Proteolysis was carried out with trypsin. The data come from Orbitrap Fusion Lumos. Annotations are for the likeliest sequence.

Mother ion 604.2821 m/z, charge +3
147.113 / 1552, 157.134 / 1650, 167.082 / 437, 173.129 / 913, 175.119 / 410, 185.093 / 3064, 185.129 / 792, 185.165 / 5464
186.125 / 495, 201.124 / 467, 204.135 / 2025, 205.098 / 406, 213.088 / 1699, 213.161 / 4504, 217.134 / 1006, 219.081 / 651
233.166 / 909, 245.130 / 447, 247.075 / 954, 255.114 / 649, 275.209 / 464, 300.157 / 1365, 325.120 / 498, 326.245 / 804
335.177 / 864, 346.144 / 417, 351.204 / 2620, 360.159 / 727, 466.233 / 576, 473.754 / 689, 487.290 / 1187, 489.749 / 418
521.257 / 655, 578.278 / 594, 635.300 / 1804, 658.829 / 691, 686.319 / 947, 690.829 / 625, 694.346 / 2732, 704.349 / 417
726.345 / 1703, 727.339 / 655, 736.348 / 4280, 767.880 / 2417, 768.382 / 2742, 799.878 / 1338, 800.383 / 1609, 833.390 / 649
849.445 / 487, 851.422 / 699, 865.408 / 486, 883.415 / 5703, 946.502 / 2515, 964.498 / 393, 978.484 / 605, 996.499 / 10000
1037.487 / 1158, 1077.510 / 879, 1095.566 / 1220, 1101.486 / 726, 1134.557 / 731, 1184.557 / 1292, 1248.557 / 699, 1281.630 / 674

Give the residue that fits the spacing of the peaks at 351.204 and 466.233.
The observed gap, 115.029, agrees with the residue mass of asparagine (N) with deamidation, 115.027.

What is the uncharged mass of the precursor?
Result 1809.824 Da; calc: (m/z − 1.00728) × 3.

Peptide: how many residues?
Residues: 15.

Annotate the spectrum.
147.113,y1
204.135,y2
351.204,y3
466.233,y4
686.319,y6
833.390,y7
1077.510,y9
690.829,y11 2+
726.345,y12 2+
799.878,y13 2+
213.088,b2
360.159,b3
186.125,y2-H2O
658.829,y11-CH4SO 2+
694.346,y12-CH4SO 2+
767.880,y13-CH4SO 2+
185.093,a2
768.382,y13-CH4SO 2+ 13C
800.383,y13 2+ 13C

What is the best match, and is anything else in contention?
DPFAM(+15.99)RPFFGYN(+0.98)FGK - 99%

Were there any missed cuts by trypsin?
No, none.

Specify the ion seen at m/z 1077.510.
The annotation at m/z 1077.510 is y9, which stands for the last 9 residues (PFFGYNFGK), charge 1+.

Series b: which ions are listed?
b2 and b3.

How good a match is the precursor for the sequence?
Against the calculated m/z of 604.2801, the error is +3.3 ppm.